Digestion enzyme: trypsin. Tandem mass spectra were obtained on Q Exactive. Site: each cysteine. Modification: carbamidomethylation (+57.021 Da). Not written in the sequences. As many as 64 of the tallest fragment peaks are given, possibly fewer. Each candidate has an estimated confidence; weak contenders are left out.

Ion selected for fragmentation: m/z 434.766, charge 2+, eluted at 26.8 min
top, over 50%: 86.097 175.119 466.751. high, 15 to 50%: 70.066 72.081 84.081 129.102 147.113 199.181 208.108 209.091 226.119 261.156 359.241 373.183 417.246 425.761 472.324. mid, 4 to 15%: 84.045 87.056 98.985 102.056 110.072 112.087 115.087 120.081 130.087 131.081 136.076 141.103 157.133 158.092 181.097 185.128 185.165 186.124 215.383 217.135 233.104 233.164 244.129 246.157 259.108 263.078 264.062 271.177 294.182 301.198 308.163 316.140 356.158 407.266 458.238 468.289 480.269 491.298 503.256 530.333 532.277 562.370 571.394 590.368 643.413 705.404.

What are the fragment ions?
m/z 70.066: Imm-P
m/z 72.081: Imm-V
m/z 84.045: Imm-Q-17
m/z 84.081: Imm-K-17
m/z 86.097: Imm-L/I
m/z 87.056: Imm-N
m/z 129.102: y(1)-18
m/z 130.087: y(1)-17
m/z 147.113: y(1)
m/z 208.108: b(2)-18
m/z 209.091: b(2)-17
m/z 226.119: b(2)
m/z 244.129: y(2)-17
m/z 261.156: y(2)
m/z 417.246: y(4)
m/z 425.761: prec-18^2
m/z 491.298: b(5)-18
m/z 530.333: y(5)
m/z 590.368: b(6)-18
m/z 643.413: y(6)

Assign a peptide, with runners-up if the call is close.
{"QPLIGVNK": "99%"}

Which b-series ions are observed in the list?
b2.

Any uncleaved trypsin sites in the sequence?
It has none.